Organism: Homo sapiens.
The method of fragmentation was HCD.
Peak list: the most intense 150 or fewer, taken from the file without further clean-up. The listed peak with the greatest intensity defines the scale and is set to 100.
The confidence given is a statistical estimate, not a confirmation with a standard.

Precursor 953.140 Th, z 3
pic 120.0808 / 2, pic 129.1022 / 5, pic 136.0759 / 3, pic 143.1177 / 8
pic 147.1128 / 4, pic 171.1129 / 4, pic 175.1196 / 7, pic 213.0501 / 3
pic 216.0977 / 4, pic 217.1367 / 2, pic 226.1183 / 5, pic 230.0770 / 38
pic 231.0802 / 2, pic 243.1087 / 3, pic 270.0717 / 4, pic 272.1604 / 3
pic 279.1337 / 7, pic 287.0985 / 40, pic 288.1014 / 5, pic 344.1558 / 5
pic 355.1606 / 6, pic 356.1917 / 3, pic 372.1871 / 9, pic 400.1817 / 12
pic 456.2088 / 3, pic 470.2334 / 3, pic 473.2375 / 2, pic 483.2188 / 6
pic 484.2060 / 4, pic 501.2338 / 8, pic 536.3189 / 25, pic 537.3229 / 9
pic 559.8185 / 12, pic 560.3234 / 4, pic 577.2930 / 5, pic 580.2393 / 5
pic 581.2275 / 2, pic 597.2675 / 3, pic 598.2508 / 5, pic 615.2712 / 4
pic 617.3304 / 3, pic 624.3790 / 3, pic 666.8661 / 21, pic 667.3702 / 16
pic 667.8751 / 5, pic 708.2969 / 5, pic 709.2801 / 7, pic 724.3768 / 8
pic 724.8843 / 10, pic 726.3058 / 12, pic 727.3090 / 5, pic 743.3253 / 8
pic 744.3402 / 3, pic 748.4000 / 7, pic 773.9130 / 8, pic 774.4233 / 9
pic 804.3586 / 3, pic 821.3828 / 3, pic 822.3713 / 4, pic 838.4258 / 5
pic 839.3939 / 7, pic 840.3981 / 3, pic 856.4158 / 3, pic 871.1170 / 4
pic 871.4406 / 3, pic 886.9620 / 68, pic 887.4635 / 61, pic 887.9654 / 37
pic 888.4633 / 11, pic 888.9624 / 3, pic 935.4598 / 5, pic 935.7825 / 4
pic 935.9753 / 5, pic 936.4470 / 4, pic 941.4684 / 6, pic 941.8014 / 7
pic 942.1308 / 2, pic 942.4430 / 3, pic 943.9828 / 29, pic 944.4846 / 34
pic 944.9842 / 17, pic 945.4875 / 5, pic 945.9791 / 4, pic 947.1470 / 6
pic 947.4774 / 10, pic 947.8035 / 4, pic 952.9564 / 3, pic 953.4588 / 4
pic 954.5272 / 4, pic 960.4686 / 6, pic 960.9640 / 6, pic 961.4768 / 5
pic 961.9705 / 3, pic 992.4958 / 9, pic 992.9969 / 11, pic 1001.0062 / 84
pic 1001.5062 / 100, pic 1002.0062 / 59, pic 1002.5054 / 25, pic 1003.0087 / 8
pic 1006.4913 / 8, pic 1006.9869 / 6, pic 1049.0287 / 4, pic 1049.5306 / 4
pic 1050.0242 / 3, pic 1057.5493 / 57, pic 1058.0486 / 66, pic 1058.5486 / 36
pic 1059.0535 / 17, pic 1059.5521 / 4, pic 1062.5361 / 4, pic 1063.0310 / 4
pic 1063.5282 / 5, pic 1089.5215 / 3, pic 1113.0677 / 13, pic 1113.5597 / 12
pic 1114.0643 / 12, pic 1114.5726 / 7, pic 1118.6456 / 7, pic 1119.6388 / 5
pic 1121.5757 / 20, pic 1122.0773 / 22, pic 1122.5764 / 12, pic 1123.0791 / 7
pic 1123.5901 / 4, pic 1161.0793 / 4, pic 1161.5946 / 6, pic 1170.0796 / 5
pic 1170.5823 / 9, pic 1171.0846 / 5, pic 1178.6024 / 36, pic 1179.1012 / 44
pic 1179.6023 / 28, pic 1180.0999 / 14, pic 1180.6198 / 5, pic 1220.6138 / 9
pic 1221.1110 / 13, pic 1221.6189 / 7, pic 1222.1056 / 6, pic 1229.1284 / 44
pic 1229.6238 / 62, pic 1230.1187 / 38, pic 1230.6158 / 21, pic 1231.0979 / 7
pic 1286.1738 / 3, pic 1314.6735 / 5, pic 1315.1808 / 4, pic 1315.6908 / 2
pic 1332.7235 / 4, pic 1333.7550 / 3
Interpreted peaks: [(175.1196, "y(1)+"), (536.3189, "y(4)+"), (748.4000, "y(6)+"), (1118.6456, "y(9)+"), (559.8185, "y(9)++"), (617.3304, "y(10)++"), (1332.7235, "y(11)+"), (666.8661, "y(11)++"), (724.3768, "y(12)++"), (773.9130, "y(13)++"), (838.4258, "y(14)++"), (886.9620, "y(15)++"), (943.9828, "y(16)++"), (1001.0062, "y(17)++"), (1057.5493, "y(18)++"), (1121.5757, "y(19)++"), (1178.6024, "y(20)++"), (1229.1284, "y(21)++"), (230.0770, "b(2)+"), (287.0985, "b(3)+"), (400.1817, "b(4)+"), (501.2338, "b(5)+"), (615.2712, "b(6)+"), (743.3253, "b(7)+"), (856.4158, "b(8)+"), (935.4598, "y(16)-NH3++"), (992.4958, "y(17)-NH3++"), (1049.0287, "y(18)-NH3++"), (1113.0677, "y(19)-NH3++"), (1170.0796, "y(20)-NH3++"), (1220.6138, "y(21)-NH3++"), (213.0501, "b(2)-NH3+"), (270.0717, "b(3)-NH3+"), (483.2188, "b(5)-H2O+"), (484.2060, "b(5)-NH3+"), (597.2675, "b(6)-H2O+"), (598.2508, "b(6)-NH3+"), (726.3058, "b(7)-NH3+"), (839.3939, "b(8)-NH3+"), (372.1871, "a(4)+"), (473.2375, "a(5)+"), (143.1177, "int(GL-CO)"), (171.1129, "int(GL)"), (216.0977, "int(TN)"), (243.1087, "int(NQ)"), (272.1604, "int(GLT)"), (344.1558, "int(TNQ)"), (356.1917, "int(NQI)"), (470.2334, "int(NQIN)"), (120.0808, "imm(F)"), (231.0802, "b(2)+ 13C"), (288.1014, "b(3)+ 13C"), (537.3229, "y(4)+ 13C"), (560.3234, "y(9)++ 13C"), (667.3702, "y(11)++ 13C"), (667.8751, "y(11)++ 13C2"), (724.8843, "y(12)++ 13C"), (727.3090, "b(7)-NH3+ 13C"), (840.3981, "b(8)-NH3+ 13C"), (887.4635, "y(15)++ 13C"), (887.9654, "y(15)++ 13C2"), (888.4633, "y(15)++ 13C3"), (944.4846, "y(16)++ 13C"), (944.9842, "y(16)++ 13C2"), (945.4875, "y(16)++ 13C3"), (992.9969, "y(17)-NH3++ 13C"), (1001.5062, "y(17)++ 13C"), (1002.0062, "y(17)++ 13C2"), (1002.5054, "y(17)++ 13C3"), (1049.5306, "y(18)-NH3++ 13C"), (1050.0242, "y(18)-NH3++ 13C2"), (1058.0486, "y(18)++ 13C"), (1058.5486, "y(18)++ 13C2"), (1059.0535, "y(18)++ 13C3"), (1113.5597, "y(19)-NH3++ 13C"), (1114.0643, "y(19)-NH3++ 13C2"), (1114.5726, "y(19)-NH3++ 13C3"), (1122.0773, "y(19)++ 13C"), (1122.5764, "y(19)++ 13C2"), (1123.0791, "y(19)++ 13C3"), (1170.5823, "y(20)-NH3++ 13C"), (1171.0846, "y(20)-NH3++ 13C2"), (1179.1012, "y(20)++ 13C"), (1179.6023, "y(20)++ 13C2"), (1180.0999, "y(20)++ 13C3"), (1221.1110, "y(21)-NH3++ 13C"), (1221.6189, "y(21)-NH3++ 13C2"), (1229.6238, "y(21)++ 13C"), (1230.1187, "y(21)++ 13C2"), (1230.6158, "y(21)++ 13C3")]
Best candidate: NDGLTNQINNPEVDVDITRPDTFIR via the M+1 peak
ID confidence: 90%
Calculated mass: 2855.4050 Da
Bond coverage: 18 of 24
Protein: Glypican-6 (GPC6, Q9Y625)
Protein positions: 437-461